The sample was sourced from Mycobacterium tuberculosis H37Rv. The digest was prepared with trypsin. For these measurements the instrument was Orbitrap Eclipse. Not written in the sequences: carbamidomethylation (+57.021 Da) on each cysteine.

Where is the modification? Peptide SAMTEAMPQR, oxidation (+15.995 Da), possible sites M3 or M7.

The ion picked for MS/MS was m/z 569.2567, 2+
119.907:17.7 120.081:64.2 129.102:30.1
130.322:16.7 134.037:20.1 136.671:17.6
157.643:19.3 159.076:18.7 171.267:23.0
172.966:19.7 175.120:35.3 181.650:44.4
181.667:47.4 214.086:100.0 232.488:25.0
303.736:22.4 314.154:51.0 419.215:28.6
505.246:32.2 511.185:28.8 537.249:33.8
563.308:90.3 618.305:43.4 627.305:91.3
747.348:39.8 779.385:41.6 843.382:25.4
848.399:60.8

M7 is the site: SAMTEAM(ox)PQR. Modification at M7 explains y_5 at 618.305, y_6 at 747.348 and y_7 at 848.399; modification at M3 does not.

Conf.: 99%
Fragment annotation:
  159.076 b_2
  175.120 y_1
  618.305 y_5
  747.348 y_6
  848.399 y_7